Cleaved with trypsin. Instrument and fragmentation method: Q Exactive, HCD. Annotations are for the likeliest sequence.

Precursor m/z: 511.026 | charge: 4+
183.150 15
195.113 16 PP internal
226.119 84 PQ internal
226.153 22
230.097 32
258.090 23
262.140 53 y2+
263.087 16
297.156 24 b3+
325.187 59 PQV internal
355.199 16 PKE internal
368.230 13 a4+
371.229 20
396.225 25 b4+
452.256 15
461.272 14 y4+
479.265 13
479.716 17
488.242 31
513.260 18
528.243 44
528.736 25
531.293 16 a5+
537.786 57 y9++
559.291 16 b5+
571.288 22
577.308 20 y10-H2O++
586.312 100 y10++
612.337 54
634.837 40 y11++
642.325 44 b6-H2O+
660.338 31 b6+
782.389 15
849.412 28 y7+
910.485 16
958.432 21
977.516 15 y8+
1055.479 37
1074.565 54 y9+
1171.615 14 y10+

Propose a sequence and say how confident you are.
  APQVYTIPPPKEQMAKDK 99%
Apparently also in the isolation window: KLEPSGPISTINPC(cam)PPC(cam)KEC(cam)HK, charge 5, m/z 510.65; its peaks: b3+ 371.23, b6+ 612.34, y7+ 958.43, y8+ 1055.48